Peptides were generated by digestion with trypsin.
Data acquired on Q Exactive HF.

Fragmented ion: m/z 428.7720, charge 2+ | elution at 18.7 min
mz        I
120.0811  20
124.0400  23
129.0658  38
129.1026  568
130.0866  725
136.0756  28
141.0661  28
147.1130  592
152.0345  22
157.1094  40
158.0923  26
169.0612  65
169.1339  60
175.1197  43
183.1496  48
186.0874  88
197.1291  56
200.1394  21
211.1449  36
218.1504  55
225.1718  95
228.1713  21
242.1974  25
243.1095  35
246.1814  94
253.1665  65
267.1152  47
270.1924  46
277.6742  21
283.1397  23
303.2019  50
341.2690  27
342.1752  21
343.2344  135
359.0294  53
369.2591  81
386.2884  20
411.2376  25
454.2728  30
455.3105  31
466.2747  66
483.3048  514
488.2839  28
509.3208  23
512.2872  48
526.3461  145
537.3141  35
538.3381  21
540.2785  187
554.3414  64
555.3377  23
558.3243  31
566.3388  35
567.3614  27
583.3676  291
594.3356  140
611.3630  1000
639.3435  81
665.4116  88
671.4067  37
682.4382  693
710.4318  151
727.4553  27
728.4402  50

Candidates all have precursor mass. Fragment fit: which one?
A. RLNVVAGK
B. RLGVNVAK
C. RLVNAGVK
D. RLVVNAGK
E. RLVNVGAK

C fits best.

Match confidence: 0.99
Annotation: 129.07 internal AG, 129.10 y1-H2O, 130.09 y1-NH3, 147.11 y1, 158.09 internal NA-CO, 186.09 internal NA, 228.17 y2-H2O, 242.20 a2, 243.11 internal NAG, 246.18 y2, 253.17 b2-NH3, 270.19 b2, 277.67 b5++, 303.20 y3, 341.27 a3, 342.18 internal VNAG, 369.26 b3, 455.31 a4, 466.27 b4-NH3, 483.30 b4, 488.28 y5, 526.35 a5, 537.31 b5-NH3, 554.34 b5, 583.37 a6, 594.34 b6-NH3, 611.36 b6, 682.44 a7, 710.43 b7